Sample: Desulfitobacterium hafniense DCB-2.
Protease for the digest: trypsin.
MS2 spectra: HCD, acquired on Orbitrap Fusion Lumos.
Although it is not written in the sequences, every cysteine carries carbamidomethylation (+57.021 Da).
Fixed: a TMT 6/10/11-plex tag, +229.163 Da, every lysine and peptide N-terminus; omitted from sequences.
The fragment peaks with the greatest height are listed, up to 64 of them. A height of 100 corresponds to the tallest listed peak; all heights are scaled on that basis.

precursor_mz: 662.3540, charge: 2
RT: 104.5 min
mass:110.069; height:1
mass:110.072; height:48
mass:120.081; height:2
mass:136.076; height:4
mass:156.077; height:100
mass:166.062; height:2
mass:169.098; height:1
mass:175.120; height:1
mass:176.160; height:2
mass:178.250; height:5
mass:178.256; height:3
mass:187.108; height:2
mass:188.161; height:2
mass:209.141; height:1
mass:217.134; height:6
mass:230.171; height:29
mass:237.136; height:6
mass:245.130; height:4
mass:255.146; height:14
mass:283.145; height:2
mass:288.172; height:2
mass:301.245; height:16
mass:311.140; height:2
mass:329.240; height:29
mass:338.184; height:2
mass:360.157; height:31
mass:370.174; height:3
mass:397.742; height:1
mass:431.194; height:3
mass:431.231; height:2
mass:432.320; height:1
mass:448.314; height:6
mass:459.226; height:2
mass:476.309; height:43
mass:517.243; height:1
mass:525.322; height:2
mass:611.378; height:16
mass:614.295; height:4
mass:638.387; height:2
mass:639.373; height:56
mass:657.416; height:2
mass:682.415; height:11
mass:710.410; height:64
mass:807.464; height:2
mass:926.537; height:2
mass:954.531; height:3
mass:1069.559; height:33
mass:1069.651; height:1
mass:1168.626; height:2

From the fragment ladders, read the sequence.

The precursor sits at m/z 662.3540 with charge 2+, so the neutral mass is 1322.693 Da.

For the y series, read from the C-terminus and start from water plus a proton (19.018):
y1 156.077: +137.059 = H
y2 255.146: +99.069 = V
y3 370.174: +115.028 = D
y4 517.243: +147.069 = F
y5 614.295: +97.052 = P
Last y ion to whole peptide (MH+): 709.41 = an open gap

The b-ion series, read from the N-terminus, with a start of 1.007 (one proton):
b1 329.240: +328.233 = V with the terminal +229.16
b2 476.309: +147.069 = F
b3 639.373: +163.064 = Y
b4 710.410: +71.037 = A
b5 807.464: +97.054 = P
b6 954.531: +147.067 = F
b7 1069.559: +115.028 = D
b8 1168.626: +99.067 = V
Step from the last b ion to MH+ less water: 137.06 = H

For the matched peptide, VFYAPFDVH, the calculated mass is 1322.686 Da.

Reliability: 99%
Annotation: 156.077: y1; 255.146: y2; 370.174: y3; 517.243: y4; 614.295: y5; 329.240: b1; 476.309: b2; 639.373: b3; 710.410: b4; 807.464: b5; 954.531: b6; 1069.559: b7; 1168.626: b8; 237.136: y2-H2O; 301.245: a1; 448.314: a2; 611.378: a3; 682.415: a4; 926.537: a6; 169.098: internal AP; 217.134: internal PF-CO; 245.130: internal PF; 283.145: internal FY-CO; 311.140: internal FY; 360.157: internal PFD; 431.194: internal APFD; 459.226: internal PFDV; 110.072: H immonium; 120.081: F immonium; 136.076: Y immonium; 230.171: whole tag